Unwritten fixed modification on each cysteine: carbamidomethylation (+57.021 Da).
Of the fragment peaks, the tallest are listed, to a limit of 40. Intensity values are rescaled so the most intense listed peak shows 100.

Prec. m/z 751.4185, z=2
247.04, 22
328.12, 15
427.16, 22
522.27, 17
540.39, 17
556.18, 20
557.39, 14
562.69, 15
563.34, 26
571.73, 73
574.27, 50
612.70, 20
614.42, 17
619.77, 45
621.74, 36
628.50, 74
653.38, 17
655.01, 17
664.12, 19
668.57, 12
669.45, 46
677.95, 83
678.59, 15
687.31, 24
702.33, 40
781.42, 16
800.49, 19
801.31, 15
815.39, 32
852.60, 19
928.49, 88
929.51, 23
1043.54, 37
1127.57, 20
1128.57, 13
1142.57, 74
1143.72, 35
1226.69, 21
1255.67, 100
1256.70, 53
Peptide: KMNSLQLLDVLVE (very strong)
Elemental formula: C66H116N16O21S; Error: +0.2 ppm; Explained intensity: 66%; Bond coverage: 8 of 12; Protein's organism: Schizosaccharomyces pombe; Order not fixed by the main ion series: K1-N3, S4-L5, L8-D9
Labelled peaks: 247.04 (y_2); 522.27 (b_9(2+)); 556.18 (b_5-18 or y_5-18); 571.73 (b_10(2+)); 574.27 (y_5 or b_5); 628.50 (b_11(2+)); 677.95 (b_12(2+)); 687.31 (y_6); 702.33 (b_6); 800.49 (y_7); 815.39 (b_7); 928.49 (y_8); 929.51 (y_8 iso1); 1043.54 (b_9); 1128.57 (y_10); 1142.57 (b_10); 1143.72 (b_10 iso1); 1255.67 (b_11); 1256.70 (b_11 iso1)

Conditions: The sample originates from Schizosaccharomyces pombe OY26. Experimental condition: strain: oy26; material: whole cell lysate; extract: in-gel digest with GluC. Proteolysis was carried out with Glu-C. Instrument: LTQ Orbitrap Elite, CID. Fragment masses are of low resolution, good to about 0.5 m/z.